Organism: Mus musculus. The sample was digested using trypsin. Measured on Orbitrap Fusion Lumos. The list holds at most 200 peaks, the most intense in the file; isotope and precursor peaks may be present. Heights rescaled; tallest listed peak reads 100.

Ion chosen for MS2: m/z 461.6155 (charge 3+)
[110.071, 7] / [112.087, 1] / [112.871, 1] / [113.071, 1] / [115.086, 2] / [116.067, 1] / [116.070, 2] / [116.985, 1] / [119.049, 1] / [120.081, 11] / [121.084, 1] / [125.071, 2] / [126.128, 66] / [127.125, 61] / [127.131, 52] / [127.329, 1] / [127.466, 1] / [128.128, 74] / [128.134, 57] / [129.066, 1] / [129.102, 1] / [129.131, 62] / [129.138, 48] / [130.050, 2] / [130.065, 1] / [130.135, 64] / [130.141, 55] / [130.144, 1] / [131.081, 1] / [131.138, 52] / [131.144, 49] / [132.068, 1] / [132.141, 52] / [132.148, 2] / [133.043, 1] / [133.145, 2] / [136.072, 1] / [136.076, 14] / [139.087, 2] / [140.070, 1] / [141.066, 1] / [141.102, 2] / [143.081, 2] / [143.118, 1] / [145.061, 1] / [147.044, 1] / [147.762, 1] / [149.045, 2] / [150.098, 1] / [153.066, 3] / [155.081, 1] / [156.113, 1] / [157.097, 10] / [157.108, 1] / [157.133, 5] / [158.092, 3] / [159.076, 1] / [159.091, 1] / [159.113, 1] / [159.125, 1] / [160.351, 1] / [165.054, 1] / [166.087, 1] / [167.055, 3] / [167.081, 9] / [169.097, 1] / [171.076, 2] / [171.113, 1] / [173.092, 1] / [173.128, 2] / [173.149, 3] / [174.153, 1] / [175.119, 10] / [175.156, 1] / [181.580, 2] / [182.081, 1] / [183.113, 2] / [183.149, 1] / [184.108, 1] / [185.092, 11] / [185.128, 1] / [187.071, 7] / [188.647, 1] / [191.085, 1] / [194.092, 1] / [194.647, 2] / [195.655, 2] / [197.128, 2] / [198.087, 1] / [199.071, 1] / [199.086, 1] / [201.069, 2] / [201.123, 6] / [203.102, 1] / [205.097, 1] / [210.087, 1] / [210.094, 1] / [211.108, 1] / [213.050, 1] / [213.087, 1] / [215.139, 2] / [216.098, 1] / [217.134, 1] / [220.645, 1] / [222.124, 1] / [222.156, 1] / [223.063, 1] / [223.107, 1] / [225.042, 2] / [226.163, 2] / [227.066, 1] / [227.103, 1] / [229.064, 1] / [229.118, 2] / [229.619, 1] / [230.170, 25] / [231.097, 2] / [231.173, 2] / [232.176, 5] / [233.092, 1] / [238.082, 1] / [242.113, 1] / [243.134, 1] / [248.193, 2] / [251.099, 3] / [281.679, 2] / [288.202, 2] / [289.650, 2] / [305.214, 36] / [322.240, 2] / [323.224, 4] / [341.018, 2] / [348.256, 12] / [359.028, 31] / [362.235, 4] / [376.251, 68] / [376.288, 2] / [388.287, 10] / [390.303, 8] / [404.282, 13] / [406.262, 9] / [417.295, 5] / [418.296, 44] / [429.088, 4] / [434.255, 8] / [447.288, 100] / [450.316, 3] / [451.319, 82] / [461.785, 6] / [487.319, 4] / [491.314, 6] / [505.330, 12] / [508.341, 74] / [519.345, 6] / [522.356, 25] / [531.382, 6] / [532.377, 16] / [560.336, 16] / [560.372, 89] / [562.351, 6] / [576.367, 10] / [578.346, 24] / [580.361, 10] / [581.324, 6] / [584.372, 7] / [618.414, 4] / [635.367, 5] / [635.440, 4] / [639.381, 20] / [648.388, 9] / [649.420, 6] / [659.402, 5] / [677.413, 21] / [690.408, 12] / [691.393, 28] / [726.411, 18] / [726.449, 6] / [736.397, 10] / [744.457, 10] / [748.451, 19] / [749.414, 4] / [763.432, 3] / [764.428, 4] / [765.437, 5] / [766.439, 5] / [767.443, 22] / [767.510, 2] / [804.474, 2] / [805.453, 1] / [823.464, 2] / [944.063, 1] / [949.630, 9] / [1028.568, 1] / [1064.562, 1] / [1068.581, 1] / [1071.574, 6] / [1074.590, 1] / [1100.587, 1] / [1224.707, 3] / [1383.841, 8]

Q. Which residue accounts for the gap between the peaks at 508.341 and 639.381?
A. The two peaks differ by 131.040; this matches methionine (M), residue mass 131.040.

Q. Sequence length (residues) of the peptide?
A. A total of 8 residues.

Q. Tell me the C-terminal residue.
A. Lysine, symbol K.

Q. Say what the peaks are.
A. 451.319 (y1 +K[TMTpro]), 226.163 (y1 2+), 508.341 (y2 +G), 639.381 (y3 +M), 726.411 (y4 +S), 823.464 (y5 +P), 376.251 (b1 +[TMTpro]-A), 447.288 (b2 +A), 560.372 (b3 +L), 744.457 (b5 +PS), 491.314 (y2-NH3), 805.453 (y5-H2O), 726.449 (b5-H2O), 348.256 (a1), 532.377 (a3), 157.097 (internal-PS-CO), 157.133 (internal-AL-CO), 167.081 (internal-PS-H2O), 185.092 (internal-PS), 185.128 (internal-AL), 305.214 (intact tag), 126.128 (reporter), 127.125 (reporter), 127.131 (reporter), 128.128 (reporter), 128.134 (reporter), 129.131 (reporter), 129.138 (reporter), 130.135 (reporter), 130.141 (reporter), 130.144 (reporter), 131.138 (reporter), 131.144 (reporter), 132.141 (reporter), 132.148 (reporter), 133.145 (reporter)

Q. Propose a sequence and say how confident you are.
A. [TMTpro]-AALPSMGK[TMTpro]
ID confidence: confident, 99%